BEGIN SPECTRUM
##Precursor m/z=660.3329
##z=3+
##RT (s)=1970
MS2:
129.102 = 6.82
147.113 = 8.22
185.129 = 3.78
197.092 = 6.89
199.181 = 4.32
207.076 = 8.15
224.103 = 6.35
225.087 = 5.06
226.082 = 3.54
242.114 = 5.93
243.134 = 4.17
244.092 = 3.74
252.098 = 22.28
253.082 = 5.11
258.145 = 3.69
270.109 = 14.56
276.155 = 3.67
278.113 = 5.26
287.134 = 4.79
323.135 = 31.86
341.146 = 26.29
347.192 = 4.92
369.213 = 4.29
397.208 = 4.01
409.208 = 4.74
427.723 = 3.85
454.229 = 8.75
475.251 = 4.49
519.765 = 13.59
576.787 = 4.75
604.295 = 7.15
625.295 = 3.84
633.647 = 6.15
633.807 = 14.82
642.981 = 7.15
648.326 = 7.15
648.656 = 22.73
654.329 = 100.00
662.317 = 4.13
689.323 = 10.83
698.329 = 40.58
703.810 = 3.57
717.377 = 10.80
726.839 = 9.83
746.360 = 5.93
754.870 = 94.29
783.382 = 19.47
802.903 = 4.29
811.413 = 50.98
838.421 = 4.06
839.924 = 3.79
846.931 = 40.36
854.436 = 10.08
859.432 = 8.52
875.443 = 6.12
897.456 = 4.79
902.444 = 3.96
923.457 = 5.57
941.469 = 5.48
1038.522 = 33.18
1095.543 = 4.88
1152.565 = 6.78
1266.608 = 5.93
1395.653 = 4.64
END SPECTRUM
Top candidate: [Carbamidomethyl]-QTAIIENNPSHLEQAEK [0.60]
Measured neutral mass: 1977.977 Da
What each peak is: 129.102 -> y1-H2O+; 147.113 -> y1+; 185.129 -> internal-AI; 226.082 -> internal-EN-H2O; 243.134 -> internal-IE; 244.092 -> internal-EN; 258.145 -> y2-H2O+; 270.109 -> b2-NH3+; 276.155 -> y2+; 287.134 -> b2+; 341.146 -> b3-NH3+; 347.192 -> y3+; 427.723 -> y7++; 454.229 -> b4-NH3+; 475.251 -> y4+; 519.765 -> y9++; 576.787 -> y10++; 604.295 -> y5+; 625.295 -> y11-NH3++; 633.807 -> y11++; 654.329 -> prec-H2O+++; 689.323 -> y12-H2O++; 698.329 -> y12++; 717.377 -> y6+; 746.360 -> y13-NH3++; 754.870 -> y13++; 802.903 -> y14-NH3++; 811.413 -> y14++; 838.421 -> y15-NH3++; 846.931 -> y15++; 854.436 -> y7+; 897.456 -> y16++; 923.457 -> b8-H2O+; 941.469 -> b8+; 1038.522 -> b9+; 1152.565 -> y10+; 1266.608 -> y11+; 1395.653 -> y12+

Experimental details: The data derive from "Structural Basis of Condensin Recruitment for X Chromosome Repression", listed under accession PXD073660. Source species: Caenorhabditis elegans. Recorded for this sample: treatment: BS3 cross-linking; dose: 0.5 mM BS3; extract: in-gel trypsin digest of cross-linked bands. For digestion, trypsin was used. Instrument = Orbitrap Ascend.